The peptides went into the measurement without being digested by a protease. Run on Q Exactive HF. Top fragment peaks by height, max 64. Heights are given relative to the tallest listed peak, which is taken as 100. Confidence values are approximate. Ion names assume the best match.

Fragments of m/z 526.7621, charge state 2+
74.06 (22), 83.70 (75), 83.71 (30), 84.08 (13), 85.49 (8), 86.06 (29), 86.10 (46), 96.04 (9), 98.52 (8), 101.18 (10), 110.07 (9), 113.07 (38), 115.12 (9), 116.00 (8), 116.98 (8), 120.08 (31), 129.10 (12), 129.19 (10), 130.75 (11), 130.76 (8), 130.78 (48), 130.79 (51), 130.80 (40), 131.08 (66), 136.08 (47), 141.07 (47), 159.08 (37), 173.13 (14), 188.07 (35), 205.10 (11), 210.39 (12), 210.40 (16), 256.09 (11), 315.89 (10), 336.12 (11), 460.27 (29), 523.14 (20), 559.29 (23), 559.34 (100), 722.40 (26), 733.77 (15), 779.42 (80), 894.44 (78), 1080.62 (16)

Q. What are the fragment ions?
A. 205.10 y1 | 460.27 y3 | 559.34 y4 | 722.40 y5 | 779.42 y6 | 894.44 y7 | 159.08 b2 | 141.07 b2-H2O | 256.09 b3-H2O | 131.08 a2 | 336.12 int(DGY) | 74.06 imm. T | 136.08 imm. Y

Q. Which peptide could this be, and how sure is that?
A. GTDGYVRVW, 99%

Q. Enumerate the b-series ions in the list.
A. b2.